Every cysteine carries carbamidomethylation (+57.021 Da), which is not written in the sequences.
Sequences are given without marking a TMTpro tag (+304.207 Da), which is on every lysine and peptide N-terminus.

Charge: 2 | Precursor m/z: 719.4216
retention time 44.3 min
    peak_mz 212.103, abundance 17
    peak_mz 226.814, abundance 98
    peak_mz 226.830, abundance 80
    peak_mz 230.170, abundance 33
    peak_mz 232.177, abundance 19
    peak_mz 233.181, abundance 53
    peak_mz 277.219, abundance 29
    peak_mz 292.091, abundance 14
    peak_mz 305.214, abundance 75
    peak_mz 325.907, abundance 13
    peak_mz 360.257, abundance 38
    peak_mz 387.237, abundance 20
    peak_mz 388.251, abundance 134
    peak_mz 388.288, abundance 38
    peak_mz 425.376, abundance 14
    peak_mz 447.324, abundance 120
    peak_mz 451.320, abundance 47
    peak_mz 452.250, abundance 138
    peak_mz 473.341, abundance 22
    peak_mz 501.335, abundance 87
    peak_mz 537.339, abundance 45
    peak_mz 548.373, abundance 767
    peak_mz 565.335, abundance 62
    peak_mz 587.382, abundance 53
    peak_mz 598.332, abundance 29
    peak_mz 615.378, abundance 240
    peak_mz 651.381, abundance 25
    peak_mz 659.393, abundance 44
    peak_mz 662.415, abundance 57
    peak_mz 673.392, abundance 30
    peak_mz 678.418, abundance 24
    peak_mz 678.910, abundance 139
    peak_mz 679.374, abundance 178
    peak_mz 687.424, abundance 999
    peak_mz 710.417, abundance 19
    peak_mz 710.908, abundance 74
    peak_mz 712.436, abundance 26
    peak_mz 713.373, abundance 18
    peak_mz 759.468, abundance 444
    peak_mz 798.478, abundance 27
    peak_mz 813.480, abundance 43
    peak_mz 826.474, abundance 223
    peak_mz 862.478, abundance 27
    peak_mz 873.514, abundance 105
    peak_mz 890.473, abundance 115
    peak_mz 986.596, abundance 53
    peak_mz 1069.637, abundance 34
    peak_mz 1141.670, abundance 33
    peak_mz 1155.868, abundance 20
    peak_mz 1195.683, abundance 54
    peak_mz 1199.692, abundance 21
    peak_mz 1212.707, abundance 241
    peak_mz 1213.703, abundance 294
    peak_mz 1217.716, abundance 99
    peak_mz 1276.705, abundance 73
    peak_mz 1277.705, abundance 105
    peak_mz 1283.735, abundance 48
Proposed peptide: M[Oxidation]INPNPK
ID confidence: 99%
PTMs: oxidation on M1 | Calculated mass: 1436.8307 Da | Precursor error: -1.4 ppm | Measured neutral mass: 1436.829 Da | Residues the ladder does not order: none
Explained peaks: 451.320 [y1] | 548.373 [y2] | 662.415 [y3] | 759.468 [y4] | 873.514 [y5] | 986.596 [y6] | 452.250 [b1] | 565.335 [b2] | 679.374 [b3] | 890.473 [b5] | 501.335 [b2-CH4SO] | 615.378 [b3-CH4SO] | 712.436 [b4-CH4SO] | 826.474 [b5-CH4SO] | 537.339 [a2] | 651.381 [a3] | 862.478 [a5] | 687.424 [precursor-CH4SO(2+)] | 710.417 [precursor-H2O(2+)] | 710.908 [precursor-NH3(2+)] | 305.214 [tag ion]

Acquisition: Proteins were digested with trypsin. Instrument of acquisition: Orbitrap Fusion Lumos.